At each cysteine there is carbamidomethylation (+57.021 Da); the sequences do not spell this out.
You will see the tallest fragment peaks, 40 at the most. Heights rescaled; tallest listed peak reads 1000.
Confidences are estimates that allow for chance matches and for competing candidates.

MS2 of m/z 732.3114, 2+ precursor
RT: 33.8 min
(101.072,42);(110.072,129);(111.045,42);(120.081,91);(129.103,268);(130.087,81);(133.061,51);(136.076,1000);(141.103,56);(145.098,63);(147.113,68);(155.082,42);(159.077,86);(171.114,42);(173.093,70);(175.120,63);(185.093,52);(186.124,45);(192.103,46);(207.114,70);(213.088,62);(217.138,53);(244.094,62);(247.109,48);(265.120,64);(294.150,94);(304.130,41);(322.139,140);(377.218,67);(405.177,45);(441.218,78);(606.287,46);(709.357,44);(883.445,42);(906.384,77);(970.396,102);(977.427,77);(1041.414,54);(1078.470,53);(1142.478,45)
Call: TGYTAGNENDFM[Oxidation]K (prob. 0.99)
Modifications: oxidation on M12
Molecular formula: C61H90N16O24S
Theoretical neutral mass: 1462.6035 Da
Precursor error: +3.3 ppm
Explained intensity: 70%
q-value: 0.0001
Source protein: Nitrite oxidoreductase subunit A (narG, Q1PZD8)
Position in protein: 1124-1136
Species: Kuenenia stuttgartiensis
Measured neutral mass: 1462.608 Da
Order taken from the database: T1-G2, T4-A5, G6-D10
Interpreted peaks:
120.081	immonium F
129.103	y1-H2O
130.087	y1-NH3
136.076	immonium Y
145.098	internal-TA-CO
147.113	y1
155.082	internal-TA-H2O
159.077	b2
173.093	internal-TA
244.094	internal-NE
247.109	internal-YT-H2O
265.120	internal-YT
294.150	y2
304.130	b3-H2O
322.139	b3
377.218	y3-CH4SO
405.177	b4-H2O
441.218	y3
606.287	y5-CH4SO
970.396	y8
1142.478	y10

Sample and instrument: Species in the dataset: Candidatus Kuenenia stuttgartensis and Candidatus Brocadia sapporoensis. The sample: material: enrichment culture biomass. Proteolytic enzyme: trypsin. Spectra were acquired by HCD fragmentation; the instrument was Q Exactive.